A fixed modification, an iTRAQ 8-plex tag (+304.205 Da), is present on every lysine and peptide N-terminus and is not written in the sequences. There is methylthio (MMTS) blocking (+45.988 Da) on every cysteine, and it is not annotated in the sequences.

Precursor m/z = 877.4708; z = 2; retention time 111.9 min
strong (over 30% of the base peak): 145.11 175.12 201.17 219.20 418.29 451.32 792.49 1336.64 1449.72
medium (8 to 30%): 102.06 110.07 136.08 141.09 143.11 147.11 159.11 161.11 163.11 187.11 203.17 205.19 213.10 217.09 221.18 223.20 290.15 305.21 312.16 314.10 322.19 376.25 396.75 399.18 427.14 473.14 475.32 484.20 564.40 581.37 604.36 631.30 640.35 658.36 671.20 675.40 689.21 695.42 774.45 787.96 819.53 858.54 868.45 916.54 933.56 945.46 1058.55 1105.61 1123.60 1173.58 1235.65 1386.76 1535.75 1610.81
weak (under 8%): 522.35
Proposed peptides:
- LYDINAELVEDR (near certain)
Formula: C70[13C]7H124N19[15N]O26
Calculated monoisotopic mass: 1752.9201 Da
Precursor mass error: +4.0 ppm
Intensity explained: 22%
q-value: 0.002
Residues whose order the peaks leave open: N5-E7, L8-E10
Identified fragments: 136.08 is immonium Y, 175.12 is y1, 290.15 is y2, 305.21 is cleaved tag, 418.29 is b1, 581.37 is b2, 868.45 is prec-H2O^2, 945.46 is y8, 1058.55 is y9, 1123.60 is b7, 1173.58 is y10, 1336.64 is y11

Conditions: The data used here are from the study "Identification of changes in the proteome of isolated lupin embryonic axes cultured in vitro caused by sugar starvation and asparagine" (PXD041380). The study's record names Lupinus albus and Lupinus mutabilis. Recorded for this sample: material: embryonic axes; time: 96 h in vitro culture; medium: Heller medium. Proteolysis was carried out with trypsin. Acquisition instrument: Q Exactive.